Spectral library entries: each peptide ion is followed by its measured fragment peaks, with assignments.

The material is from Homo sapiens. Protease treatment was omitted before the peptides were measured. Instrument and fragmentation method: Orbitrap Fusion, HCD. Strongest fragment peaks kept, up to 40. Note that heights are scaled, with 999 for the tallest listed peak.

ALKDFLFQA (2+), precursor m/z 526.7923
<pre>
(84.0443) 301 = imm. Q-NH3
(84.0807) 282 = imm. K-NH3
(86.0963) 412 = imm. L/I
(90.0548) 87 = y1+
(101.0708) 266 = imm. Q
(120.0807) 999 = imm. F
(129.1022) 284
(157.1335) 263 = a2+
(165.1022) 85
(173.1284) 59
(185.1285) 150 = b2+
(200.1031) 289 = y2-H2O+
(201.0871) 245 = y2-NH3+
(218.1137) 252 = y2+
(233.1650) 57 = FL-CO internal
(235.1078) 60 = DF-CO internal
(244.1293) 84 = KD internal
(261.1597) 45 = FL internal
(263.1028) 112 = DF internal
(276.1345) 154 = FQ internal
(330.7079) 57
(348.1554) 79 = y3-NH3+
(365.1821) 117 = y3+
(376.1869) 99 = DFL internal
(391.1981) 92 = KDF internal
(418.2401) 59 = b7++
(426.7529) 84
(428.2508) 102 = b4+
(468.2716) 95
(482.2690) 429 = b8++
(504.2821) 143 = LKDF internal
(518.2808) 95 = precursor-NH3++
(575.3193) 161 = b5+
(651.3504) 115
(660.4078) 45 = a6+
(688.4027) 534 = b6+
(779.4085) 81
(835.4698) 408 = b7+
(851.4354) 85 = y7-NH3+
(868.4558) 208 = y7+
</pre>
Conf.: 0.99

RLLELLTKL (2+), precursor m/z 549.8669
<pre>
(84.0447) 76 = imm. E-H2O
(84.0811) 439 = imm. K-NH3
(86.0968) 610 = imm. L/I
(106.0504) 162
(110.0718) 184
(120.0814) 999
(129.1029) 924
(132.1027) 57 = y1+
(136.0764) 90
(197.1298) 70
(212.1407) 54
(214.1564) 61
(225.1725) 59
(230.1515) 194
(253.1201) 184
(260.1987) 144 = y2+
(418.2119) 74
(484.3274) 96 = b8++
(493.3282) 107
(495.2966) 111 = b4-NH3+
(497.2820) 86
(512.3235) 359 = b4+
(540.7985) 97
(541.3103) 342
(597.4136) 118 = a5+
(625.4087) 322 = b5+
(698.4136) 127
(710.4976) 247 = a6+
(738.4927) 437 = b6+
(745.3935) 70
(795.5187) 110
(811.5462) 170 = a7+
(821.5312) 115 = b7-H2O+
(839.5415) 441 = b7+
(845.4824) 337
(846.4863) 351
(858.4797) 74
(872.4199) 86
(992.5535) 95
(993.5576) 129
</pre>
Conf.: 0.99

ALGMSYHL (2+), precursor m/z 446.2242
<pre>
(78.5903) 30
(84.0807) 36
(86.0963) 746 = imm. L/I
(89.0596) 107
(91.0573) 74
(104.0528) 39 = imm. M
(110.0712) 350 = imm. H
(113.0708) 37
(133.0859) 88
(136.0757) 78 = imm. Y
(156.0768) 40
(157.1336) 779 = a2+
(161.0743) 36 = GM-CO internal
(167.0554) 45
(185.1285) 358 = b2+
(189.0693) 40 = GM internal
(223.1555) 34
(242.1501) 65 = b3+
(251.1505) 48 = y2-H2O+
(269.1610) 269 = y2+
(276.1015) 32 = GMS internal
(301.1299) 45 = YH internal
(359.0286) 78
(360.0290) 237
(410.7054) 65 = y7++
(415.2540) 74
(429.2332) 49
(430.0894) 162
(432.2245) 53 = y3+
(437.2184) 49 = precursor-H2O++
(516.3143) 77
(519.2563) 116 = y4+
(548.2288) 77
(576.2234) 85
(607.2579) 37
(615.3822) 47
(650.2960) 62 = y5+
(689.3066) 34 = y6-H2O+
(707.3172) 999 = y6+
(720.3409) 44
</pre>
Conf.: 0.99